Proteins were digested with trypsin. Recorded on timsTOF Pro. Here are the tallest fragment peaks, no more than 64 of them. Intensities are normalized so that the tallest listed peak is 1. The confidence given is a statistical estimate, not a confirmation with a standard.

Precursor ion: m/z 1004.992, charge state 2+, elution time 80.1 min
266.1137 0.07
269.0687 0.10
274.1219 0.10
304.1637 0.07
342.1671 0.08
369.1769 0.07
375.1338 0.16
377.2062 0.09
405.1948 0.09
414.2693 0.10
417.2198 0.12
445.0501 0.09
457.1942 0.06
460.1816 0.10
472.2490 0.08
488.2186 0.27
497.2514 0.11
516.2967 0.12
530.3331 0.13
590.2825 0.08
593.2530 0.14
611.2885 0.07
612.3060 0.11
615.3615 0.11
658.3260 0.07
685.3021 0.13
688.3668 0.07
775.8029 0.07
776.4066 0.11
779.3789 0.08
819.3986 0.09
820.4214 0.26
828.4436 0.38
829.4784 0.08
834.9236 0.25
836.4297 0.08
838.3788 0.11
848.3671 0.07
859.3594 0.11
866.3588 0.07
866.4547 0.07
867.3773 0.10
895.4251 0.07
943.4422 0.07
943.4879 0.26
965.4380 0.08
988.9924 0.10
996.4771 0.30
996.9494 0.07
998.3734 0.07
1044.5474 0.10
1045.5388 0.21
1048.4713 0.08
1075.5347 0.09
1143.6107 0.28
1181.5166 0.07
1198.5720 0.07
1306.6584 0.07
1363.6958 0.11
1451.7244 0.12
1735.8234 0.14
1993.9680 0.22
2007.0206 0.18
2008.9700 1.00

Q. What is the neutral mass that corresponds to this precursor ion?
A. Mass (neutral) 2007.969 Da, computed as (m/z − 1.00728) × 2.

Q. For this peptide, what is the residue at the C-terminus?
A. R, arginine.

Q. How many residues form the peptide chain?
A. Residues: 18.

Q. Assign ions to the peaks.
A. 304.1637 y2 +ER, 530.3331 y4 +LI, 828.4436 y7 +PSN, 943.4879 y8 +D, 1044.5474 y9 +T, 1143.6107 y10 +V, 1306.6584 y11 +Y, 1363.6958 y12 +G, 1735.8234 y16, 274.1219 b2 +LC(+57.02), 488.2186 b4 +VD, 866.3588 b8, 965.4380 b9 +V, 1181.5166 b11 +TD, 685.3021 b7-H2O, 848.3671 b8-H2O, 1048.4713 b10-H2O, 838.3788 a8, 996.4771 p-NH3^2, 2008.9700 p, 375.1338 internal-C(+57.02)VD

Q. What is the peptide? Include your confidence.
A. LC(+57.02)VDASGYVTDPSNLIER (99%)